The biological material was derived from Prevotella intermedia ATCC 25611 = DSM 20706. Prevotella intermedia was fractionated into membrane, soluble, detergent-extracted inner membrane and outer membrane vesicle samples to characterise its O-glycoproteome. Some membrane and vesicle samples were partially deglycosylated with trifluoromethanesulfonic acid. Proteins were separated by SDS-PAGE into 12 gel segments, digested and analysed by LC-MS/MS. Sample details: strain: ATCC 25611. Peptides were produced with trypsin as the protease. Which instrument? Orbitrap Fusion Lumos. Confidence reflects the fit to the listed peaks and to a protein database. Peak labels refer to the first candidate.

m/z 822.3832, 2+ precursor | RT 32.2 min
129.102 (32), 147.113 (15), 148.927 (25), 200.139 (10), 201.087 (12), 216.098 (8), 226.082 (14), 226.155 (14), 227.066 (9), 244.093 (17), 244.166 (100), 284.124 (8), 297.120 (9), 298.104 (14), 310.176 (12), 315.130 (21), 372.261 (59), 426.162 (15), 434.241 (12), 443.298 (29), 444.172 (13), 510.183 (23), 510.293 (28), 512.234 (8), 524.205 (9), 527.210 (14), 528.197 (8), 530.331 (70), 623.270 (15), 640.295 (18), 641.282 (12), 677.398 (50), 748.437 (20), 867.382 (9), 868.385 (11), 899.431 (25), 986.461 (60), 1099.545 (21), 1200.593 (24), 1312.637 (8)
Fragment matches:
147.113	y1
244.166	y2
372.261	y3
443.298	y4
530.331	y5
677.398	y6
748.437	y7
899.431	y8
986.461	y9
1099.545	y10
1200.593	y11
244.093	b2
315.130	b3
444.172	b4
129.102	y1-18
226.155	y2-18
226.082	b2-18
227.066	b2-17
297.120	b3-18
298.104	b3-17
426.162	b4-18
527.210	b5-18
528.197	b5-17
640.295	b6-18
641.282	b6-17
216.098	a2
200.139	int(AK)
201.087	int(AE)
434.241	int(FSAK)
Peptide call: QDAETISC[+47.9847]AFSAKPK
Match confidence: probable
Lower-ranked matches: -
PTMs: trioxidation on C8; Theoretical neutral mass: 1642.7509 Da; Share of listed intensity explained: 82%; Observed mass: 1642.752 Da; Stretches of unproven order: Q1-D2